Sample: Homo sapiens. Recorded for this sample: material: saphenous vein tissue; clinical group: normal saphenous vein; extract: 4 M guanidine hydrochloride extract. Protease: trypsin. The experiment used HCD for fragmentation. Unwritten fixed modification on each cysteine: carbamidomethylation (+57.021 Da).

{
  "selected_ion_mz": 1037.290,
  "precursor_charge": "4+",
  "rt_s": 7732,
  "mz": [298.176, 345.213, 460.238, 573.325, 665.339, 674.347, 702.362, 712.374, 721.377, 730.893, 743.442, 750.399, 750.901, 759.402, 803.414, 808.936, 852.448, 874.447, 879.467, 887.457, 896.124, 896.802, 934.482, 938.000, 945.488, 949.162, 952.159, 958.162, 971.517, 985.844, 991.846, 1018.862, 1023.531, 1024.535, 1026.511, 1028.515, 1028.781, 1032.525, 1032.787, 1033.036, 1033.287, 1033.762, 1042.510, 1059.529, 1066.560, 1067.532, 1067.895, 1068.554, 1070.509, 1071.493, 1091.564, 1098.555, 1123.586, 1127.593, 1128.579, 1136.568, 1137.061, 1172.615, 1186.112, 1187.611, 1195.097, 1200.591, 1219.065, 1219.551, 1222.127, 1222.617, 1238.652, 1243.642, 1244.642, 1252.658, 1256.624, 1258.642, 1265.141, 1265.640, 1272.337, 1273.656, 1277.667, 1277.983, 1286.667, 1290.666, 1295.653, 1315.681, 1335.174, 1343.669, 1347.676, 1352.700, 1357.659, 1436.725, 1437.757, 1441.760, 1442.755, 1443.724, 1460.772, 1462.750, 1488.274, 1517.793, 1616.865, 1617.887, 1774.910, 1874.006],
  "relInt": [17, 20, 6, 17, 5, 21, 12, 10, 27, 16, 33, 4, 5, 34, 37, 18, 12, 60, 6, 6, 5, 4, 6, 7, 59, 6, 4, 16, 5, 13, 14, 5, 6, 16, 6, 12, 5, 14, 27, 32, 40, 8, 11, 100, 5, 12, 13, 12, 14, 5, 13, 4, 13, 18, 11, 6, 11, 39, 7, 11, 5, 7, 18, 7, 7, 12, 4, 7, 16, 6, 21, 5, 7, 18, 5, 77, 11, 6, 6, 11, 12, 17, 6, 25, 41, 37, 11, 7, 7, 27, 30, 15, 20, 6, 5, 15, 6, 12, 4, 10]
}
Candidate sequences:
- TTLTGLRPGTEYGIGVSAVKEDKESNPATINAATELDTPK with an M+1 precursor: 90%
Modifications: none
Calculated mass: 4144.1176 Da
From protein: Tenascin (TNC, P24821)
Measured neutral mass: 4145.131 Da (M+1 peak)
Annotation: b3-H2O (298.176); y3 (345.213); y4 (460.238); y5 (573.325); b13-H2O²⁺ (665.339); b13²⁺ (674.347); y6 (702.362); y14-H2O²⁺ (712.374); y14²⁺ (721.377); b14²⁺ (730.893); b7 (743.442); b15-H2O²⁺ (750.399); b15-NH3²⁺ (750.901); b15²⁺ (759.402); y7 (803.414); b16²⁺ (808.936); b17²⁺ (852.448); y8 (874.447); b18-NH3²⁺ (879.467); b27³⁺ (934.482); y9 (945.488); b28³⁺ (958.162); b29³⁺ (991.846); parent-H2O⁴⁺ (1032.525); parent-NH3⁴⁺ (1032.787); parent-NH3⁴⁺ isotope (1033.036); parent-NH3⁴⁺ 2nd isotope (1033.287); y10-NH3 (1042.510); y10 (1059.529); b31³⁺ (1067.532); b22²⁺ (1123.586); b11 (1127.593); y21²⁺ (1136.568); y21²⁺ isotope (1137.061); y11 (1172.615); y22²⁺ (1186.112); y36³⁺ (1243.642); y12-NH3 (1256.624); y24²⁺ (1265.141); y24²⁺ isotope (1265.640); y12 (1273.656); b25-H2O²⁺ (1286.667); b12 (1290.666); b25²⁺ (1295.653); b26-H2O²⁺ (1343.669); b13 (1347.676); b26²⁺ (1352.700); b28²⁺ (1436.725); y14 (1441.760); b14-H2O (1442.755); b14-NH3 (1443.724); b14 (1460.772); b15 (1517.793); b16 (1616.865); b18 (1774.910); b19 (1874.006)